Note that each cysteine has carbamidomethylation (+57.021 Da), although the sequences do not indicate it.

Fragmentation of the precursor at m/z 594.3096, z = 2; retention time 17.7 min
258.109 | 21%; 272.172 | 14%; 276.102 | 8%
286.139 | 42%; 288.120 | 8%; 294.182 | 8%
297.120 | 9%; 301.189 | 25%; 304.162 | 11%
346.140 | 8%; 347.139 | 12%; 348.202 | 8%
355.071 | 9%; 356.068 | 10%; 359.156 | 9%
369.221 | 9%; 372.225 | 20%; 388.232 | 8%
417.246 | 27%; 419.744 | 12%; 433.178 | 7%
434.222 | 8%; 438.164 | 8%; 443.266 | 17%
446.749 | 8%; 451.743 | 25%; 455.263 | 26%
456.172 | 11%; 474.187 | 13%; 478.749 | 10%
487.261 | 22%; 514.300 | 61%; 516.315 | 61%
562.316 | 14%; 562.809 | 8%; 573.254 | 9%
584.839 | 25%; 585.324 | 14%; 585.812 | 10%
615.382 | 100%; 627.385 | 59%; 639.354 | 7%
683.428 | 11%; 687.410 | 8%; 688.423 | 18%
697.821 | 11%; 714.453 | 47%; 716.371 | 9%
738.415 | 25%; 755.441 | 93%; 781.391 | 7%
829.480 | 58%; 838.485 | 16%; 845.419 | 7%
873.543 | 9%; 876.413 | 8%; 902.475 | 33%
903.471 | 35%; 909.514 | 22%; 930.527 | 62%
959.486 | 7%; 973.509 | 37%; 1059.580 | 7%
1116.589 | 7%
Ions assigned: 301.189 [y3]; 372.225 [y4]; 443.266 [y5]; 514.300 [y6]; 627.385 [y7]; 755.441 [y8]; 902.475 [y9]; 451.743 [y9++]; 973.509 [y10]; 487.261 [y10++]; 286.139 [b3]; 433.178 [b4]; 738.415 [y8-NH3]; 838.485 [y9-CH4SO]; 419.744 [y9-CH4SO++]; 909.514 [y10-CH4SO]; 455.263 [y10-CH4SO++]; 478.749 [y10-NH3++]; 347.139 [int. AM(+15.99)Q]; 903.471 [y9 13C]
Top hit: DVAM(+15.99)QIAAAGPK
Confidence in the match: high, 99%
Modifications: oxidation on M4
Chemical formula: C50H86N14O17S
Mass error: +2.6 ppm
Share of listed intensity explained: 45%
Backbone bonds with an ion: 8 of 11
Source protein: Elongation factor Ts (tsf, Q1D1I0)
Position in protein: 96-107
Protein's organism: Myxococcus xanthus
Order not fixed by the main ion series: D1-V2, G10-K12
Probably co-isolated: AGETDVVVLER, 2+, precursor 594.31. Ions: 258.109 [b3]; 304.162 [y2]; 359.156 [b4]; 417.246 [y3]; 474.187 [b5]; 516.315 [y4]; 573.254 [b6]; 615.382 [y5]; 714.453 [y6]; 829.480 [y7]; 930.527 [y8]; 1116.589 [y10]

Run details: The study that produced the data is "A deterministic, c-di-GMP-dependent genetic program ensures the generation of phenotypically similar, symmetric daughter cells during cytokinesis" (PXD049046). The biological source of the sample is Myxococcus xanthus. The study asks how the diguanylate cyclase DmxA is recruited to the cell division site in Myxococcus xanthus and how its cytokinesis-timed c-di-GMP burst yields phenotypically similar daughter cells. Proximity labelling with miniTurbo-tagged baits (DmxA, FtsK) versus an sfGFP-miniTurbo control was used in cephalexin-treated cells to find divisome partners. Conditions of this sample: material: cells; treatment: biotin 100 µM and cephalexin 35 µg/ml; time: 4 h; medium: 1% CTT liquid medium; extract: streptavidin enrichment of biotinylated proteins, on-bead tryptic digest. The sample was digested using trypsin. Instrument: Orbitrap Exploris 480, HCD.